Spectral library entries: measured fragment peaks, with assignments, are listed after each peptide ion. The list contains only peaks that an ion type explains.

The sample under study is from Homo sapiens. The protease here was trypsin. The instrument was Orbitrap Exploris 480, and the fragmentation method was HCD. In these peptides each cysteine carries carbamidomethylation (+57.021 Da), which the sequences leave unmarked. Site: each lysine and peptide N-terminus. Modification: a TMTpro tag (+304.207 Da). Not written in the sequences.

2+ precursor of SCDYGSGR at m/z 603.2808
112.087;111 <imm(R-NH3)>
136.076;215 <imm(Y)>
158.093;186 <y1-NH3>
175.119;281 <y1>
215.114;91 <y2-NH3>
232.141;46 <y2>
302.146;46 <y3-NH3>
305.215;408 <intact tag>
359.167;69 <y4-NH3>
376.193;68 <y4>
392.247;54 <b1>
439.128;39 <CDY internal>
522.231;55 <y5-NH3>
539.258;999 <y5>
552.278;31 <b2>
654.284;45 <y6>
667.305;278 <b3>
814.316;38 <y7>
830.365;40 <b4>
887.391;32 <b5>
P(correct): 99%

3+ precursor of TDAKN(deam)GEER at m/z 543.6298
112.087;164 <imm(R-NH3)>
158.092;166 <y1-NH3>
175.119;931 <y1>
287.134;63 <y2-NH3>
304.162;538 <y2>
305.215;163 <intact tag>
406.262;71 <b1>
490.226;999 <y4>
521.288;202 <b2>
554.799;168 <y7²⁺>
570.332;125 <b5²⁺>
605.254;61 <y5>
663.368;70 <b7²⁺>
P(correct): 99%